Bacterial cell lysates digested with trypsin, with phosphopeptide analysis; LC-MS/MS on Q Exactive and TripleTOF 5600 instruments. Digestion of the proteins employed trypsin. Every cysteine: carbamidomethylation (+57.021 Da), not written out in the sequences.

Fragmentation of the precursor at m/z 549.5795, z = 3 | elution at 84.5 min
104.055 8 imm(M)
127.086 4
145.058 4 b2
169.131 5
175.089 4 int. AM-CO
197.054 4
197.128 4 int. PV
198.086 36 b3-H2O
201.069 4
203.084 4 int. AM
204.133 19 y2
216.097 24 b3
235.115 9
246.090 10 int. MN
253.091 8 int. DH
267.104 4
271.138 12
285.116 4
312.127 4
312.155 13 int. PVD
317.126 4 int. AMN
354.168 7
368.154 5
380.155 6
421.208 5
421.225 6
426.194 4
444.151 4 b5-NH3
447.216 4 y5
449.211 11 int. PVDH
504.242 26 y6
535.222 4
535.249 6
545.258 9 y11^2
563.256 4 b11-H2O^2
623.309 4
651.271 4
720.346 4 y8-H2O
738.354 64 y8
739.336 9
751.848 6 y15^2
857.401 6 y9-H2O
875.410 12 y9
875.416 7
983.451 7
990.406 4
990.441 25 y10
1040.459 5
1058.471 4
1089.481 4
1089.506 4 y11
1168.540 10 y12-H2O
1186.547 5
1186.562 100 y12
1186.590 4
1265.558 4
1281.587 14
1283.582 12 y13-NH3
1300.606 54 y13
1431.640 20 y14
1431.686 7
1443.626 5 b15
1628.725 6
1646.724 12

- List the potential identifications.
    GSAMNPVDHPHGGGEGK: high, 99%